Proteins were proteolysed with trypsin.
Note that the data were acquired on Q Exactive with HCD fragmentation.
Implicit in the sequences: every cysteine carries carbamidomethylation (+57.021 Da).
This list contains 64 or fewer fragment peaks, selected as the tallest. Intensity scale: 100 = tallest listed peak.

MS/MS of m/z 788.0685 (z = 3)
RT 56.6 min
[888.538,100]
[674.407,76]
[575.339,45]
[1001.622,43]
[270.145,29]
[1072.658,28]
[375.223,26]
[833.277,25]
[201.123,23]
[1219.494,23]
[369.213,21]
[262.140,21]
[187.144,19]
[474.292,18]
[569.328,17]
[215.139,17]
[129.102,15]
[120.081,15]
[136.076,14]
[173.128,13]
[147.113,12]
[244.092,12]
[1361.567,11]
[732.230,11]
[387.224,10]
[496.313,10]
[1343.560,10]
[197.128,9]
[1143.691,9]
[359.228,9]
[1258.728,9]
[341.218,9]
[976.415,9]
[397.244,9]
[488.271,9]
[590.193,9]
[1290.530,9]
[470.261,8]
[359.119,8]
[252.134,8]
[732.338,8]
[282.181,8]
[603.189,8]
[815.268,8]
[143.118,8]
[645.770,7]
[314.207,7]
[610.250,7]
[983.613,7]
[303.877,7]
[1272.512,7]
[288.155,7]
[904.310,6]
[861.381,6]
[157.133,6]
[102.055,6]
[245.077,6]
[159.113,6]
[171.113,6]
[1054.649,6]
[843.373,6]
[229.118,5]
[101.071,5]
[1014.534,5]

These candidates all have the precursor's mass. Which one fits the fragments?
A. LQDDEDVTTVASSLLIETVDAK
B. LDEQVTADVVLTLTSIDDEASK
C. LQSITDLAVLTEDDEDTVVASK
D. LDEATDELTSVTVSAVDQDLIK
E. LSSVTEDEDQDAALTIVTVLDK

E, sequence LSSVTEDEDQDAALTIVTVLDK. Series b and y, matched ions: 1 for A, 2 for B, 1 for C, 3 for D and 21 for E.

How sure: very high
Peak identities:
y8	888.538
y6	674.407
y5	575.339
y9	1001.622
b3-H2O	270.145
y10	1072.658
y3	375.223
b2	201.123
b11	1219.494
b4-H2O	369.213
y2	262.140
int LT-CO	187.144
y4	474.292
int LT	215.139
y1-H2O	129.102
a2	173.128
y1	147.113
int DQ	244.092
b13	1361.567
b4	387.224
b13-H2O	1343.560
int LT-H2O	197.128
y11	1143.691
a4	359.228
y12	1258.728
b9	976.415
b5	488.271
b12	1290.530
b5-H2O	470.261
int DQD	359.119
b7	732.338
int TIV	314.207
y9-H2O	983.613
b12-H2O	1272.512
b3	288.155
b8	861.381
immonium E	102.055
int ED	245.077
y10-H2O	1054.649
b8-H2O	843.373
int LD	229.118
immonium Q	101.071